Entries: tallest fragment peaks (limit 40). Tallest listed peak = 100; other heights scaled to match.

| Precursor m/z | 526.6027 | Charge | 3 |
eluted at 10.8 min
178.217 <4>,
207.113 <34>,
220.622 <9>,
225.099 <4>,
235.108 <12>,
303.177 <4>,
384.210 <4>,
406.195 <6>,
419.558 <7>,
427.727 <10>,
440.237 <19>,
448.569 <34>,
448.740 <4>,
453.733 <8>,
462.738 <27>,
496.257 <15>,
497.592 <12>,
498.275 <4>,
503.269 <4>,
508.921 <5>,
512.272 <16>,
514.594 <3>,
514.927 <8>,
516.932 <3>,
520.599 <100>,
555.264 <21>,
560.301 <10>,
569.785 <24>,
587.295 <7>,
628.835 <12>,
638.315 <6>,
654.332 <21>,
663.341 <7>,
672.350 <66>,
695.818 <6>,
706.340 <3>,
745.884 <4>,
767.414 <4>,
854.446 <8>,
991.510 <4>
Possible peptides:
- SFSHKHSLVDHQR: confident
PTMs: none
Elemental formula: C68H104N24O20
Bond coverage: 11 of 12
Observed mass: 1576.786 Da
Ions assigned:
m/z 520.599: prec-H2O+++
m/z 672.350: y11++
m/z 448.569: y11+++
m/z 207.113: a2
m/z 462.738: b8++
m/z 569.785: b10++
m/z 555.264: y4
m/z 654.332: y5
m/z 440.237: y3
m/z 512.272: b9++
m/z 496.257: y8++
m/z 235.108: b2
m/z 497.592: y12+++
m/z 628.835: y10++
m/z 560.301: y9++
m/z 427.727: y7++
m/z 220.622: y3++
m/z 854.446: y7
m/z 453.733: b8-H2O++
m/z 587.295: b5
m/z 419.558: y10+++
m/z 663.341: y11-H2O++
m/z 638.315: b11++
m/z 406.195: b7++
m/z 384.210: y6++
m/z 767.414: y6
m/z 503.269: b9-H2O++
m/z 745.884: y12++
m/z 225.099: int SH
m/z 303.177: y2
m/z 991.510: y8
m/z 706.340: b6-H2O

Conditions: Conditions of this sample: run type: standard. Ion dissociation was performed by HCD. No biological sample was used; the peptides were synthesised.